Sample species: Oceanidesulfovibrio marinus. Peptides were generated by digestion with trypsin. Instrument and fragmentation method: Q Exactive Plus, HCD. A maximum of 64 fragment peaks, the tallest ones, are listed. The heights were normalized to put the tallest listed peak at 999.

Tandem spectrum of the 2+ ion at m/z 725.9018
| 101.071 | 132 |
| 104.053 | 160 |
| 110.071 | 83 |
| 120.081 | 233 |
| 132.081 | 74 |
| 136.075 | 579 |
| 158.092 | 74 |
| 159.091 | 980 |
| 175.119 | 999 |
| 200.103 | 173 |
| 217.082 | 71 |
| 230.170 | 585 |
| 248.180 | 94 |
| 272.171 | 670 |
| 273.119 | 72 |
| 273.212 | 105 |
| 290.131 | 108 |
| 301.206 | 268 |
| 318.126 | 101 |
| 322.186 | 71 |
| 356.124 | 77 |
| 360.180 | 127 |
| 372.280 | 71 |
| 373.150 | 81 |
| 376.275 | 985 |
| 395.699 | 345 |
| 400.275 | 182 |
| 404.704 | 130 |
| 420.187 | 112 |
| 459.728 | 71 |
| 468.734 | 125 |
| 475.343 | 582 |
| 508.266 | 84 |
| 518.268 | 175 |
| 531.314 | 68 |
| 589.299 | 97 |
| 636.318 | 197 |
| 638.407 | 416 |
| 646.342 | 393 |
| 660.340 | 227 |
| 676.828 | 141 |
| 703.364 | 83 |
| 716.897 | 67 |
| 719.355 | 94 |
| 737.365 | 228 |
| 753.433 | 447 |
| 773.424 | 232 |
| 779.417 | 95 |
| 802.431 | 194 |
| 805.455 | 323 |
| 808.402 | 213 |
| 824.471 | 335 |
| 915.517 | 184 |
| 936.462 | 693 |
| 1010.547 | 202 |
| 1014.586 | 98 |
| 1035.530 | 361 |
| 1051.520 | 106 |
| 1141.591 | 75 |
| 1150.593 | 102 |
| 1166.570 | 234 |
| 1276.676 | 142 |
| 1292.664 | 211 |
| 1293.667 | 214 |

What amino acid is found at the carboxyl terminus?
R = arginine.

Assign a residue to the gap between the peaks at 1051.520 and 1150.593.
The separation is 99.073, consistent with valine (V) at residue mass 99.068.

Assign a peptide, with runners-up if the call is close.
1. [TMT6plex]-AVMDGVLVFDR (almost certain)

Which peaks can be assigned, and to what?
y1 at 175.119 | y7 at 805.455 | y9 at 1051.520 | y10 at 1150.593 | b1 at 301.206 | b2 at 400.275 | b3 at 531.314 | b4 at 646.342 | b5 at 703.364 | b6 at 802.431 | b7 at 915.517 | b8 at 1014.586 | b10 at 1276.676 | y1-NH3 at 158.092 | y2-NH3 at 273.119 | y3-NH3 at 420.187 | y4-H2O at 518.268 | a1 at 273.212 | a2 at 372.280 | prec-H2O++ at 716.897 | imm. M at 104.053 | imm. F at 120.081 | tag ion at 230.170
Likely interfering peptide: [TMT6plex]-NYETAQVMWADYVK[TMT6plex]/3 at m/z 726.04, with y1 at 376.275 | y2 at 475.343 | b3 at 636.318 | y3 at 638.407 | b4 at 737.365 | y4 at 753.433 | b5 at 808.402 | y5 at 824.471 | b6 at 936.462 | y6 at 1010.547 | b7 at 1035.530 | y7 at 1141.591 | b8 at 1166.570